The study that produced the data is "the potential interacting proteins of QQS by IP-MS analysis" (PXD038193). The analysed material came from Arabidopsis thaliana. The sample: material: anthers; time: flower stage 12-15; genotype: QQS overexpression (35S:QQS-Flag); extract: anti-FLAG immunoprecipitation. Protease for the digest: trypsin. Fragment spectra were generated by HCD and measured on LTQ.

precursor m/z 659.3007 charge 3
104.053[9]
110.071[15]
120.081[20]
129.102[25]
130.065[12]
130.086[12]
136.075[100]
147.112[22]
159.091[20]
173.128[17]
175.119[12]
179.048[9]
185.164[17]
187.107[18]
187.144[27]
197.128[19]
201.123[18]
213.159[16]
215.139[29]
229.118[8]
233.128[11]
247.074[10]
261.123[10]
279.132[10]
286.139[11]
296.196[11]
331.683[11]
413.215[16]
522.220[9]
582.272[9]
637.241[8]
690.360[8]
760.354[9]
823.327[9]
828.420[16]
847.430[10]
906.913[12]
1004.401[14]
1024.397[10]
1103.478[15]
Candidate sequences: {"YPIEH(+57.02)GVVSNWDDMEK": 0.25, "YPIE(+57.02)HGVVSNWDDMEK": 0.15}
Measured neutral mass: 1974.880 Da
Peaks accounted for, assuming the first:
mz,ion
104.053,imm M
110.071,imm H
129.102,y1-18
130.086,y1-17
136.075,imm Y
147.112,y1
159.091,imm W
233.128,a2
261.123,b2
522.220,y4
637.241,y5
690.360,internal PIEH(+57.02)GV
823.327,y6
906.913,y15(2+)
1024.397,y8